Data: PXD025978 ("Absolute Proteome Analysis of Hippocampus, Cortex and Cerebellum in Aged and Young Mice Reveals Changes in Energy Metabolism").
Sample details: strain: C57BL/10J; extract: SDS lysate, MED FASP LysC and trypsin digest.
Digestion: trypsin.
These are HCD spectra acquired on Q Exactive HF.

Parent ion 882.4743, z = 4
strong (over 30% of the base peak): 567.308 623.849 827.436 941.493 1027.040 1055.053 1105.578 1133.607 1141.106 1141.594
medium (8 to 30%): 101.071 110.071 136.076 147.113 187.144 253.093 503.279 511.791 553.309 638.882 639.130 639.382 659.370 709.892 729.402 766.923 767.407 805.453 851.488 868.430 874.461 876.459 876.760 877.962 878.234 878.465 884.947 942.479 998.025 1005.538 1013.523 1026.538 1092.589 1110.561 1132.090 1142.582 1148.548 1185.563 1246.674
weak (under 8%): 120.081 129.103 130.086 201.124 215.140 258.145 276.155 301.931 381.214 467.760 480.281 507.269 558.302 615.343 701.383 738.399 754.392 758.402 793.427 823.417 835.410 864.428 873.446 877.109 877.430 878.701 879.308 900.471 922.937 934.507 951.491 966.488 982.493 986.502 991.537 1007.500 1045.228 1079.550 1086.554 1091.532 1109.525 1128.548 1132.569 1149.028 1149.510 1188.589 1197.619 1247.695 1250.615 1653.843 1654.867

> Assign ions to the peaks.
147.113 = y1, 381.214 = y3, 480.281 = y4, 1653.843 = y14, 827.436 = y14 2+, 884.947 = y15 2+, 941.493 = y16 2+, 998.025 = y17 2+, 1026.538 = y18 2+, 1055.053 = y19 2+, 1105.578 = y20 2+, 1141.106 = y21 2+, 253.093 = b2, 934.507 = b8, 467.760 = b8 2+, 1005.538 = b9, 503.279 = b9 2+, 1133.607 = b10, 567.308 = b10 2+, 1246.674 = b11, 623.849 = b11 2+, 659.370 = b12 2+, 709.892 = b13 2+, 738.399 = b14 2+, 766.923 = b15 2+, 129.103 = y1-H2O, 130.086 = y1-NH3, 1132.090 = y21-H2O 2+, 1132.569 = y21-NH3 2+, 558.302 = b10-H2O 2+, 615.343 = b11-NH3 2+, 701.383 = b13-NH3 2+, 729.402 = b14-H2O 2+, 758.402 = b15-NH3 2+, 877.962 = prec-H2O 4+, 101.071 = Imm-Q, 110.071 = Imm-H, 136.076 = Imm-Y, 1027.040 = y18 2+ isotope

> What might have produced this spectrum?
{"DHGIRLLEAQIATGGIIDPEESHRLPVEVAYK": "99%"}

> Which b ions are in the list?
b2, b8, b9, b10, b11, b12, b13, b14 and b15.

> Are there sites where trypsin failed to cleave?
Yes, 2; the enzyme did not cut after R5 and R24.

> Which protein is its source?
Plectin (Plec, Q9QXS1), residues 4181 to 4212.

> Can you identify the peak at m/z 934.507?
The ion observed at m/z 934.507 is b8. It represents the first 8 residues (DHGIRLLE), charge 1+.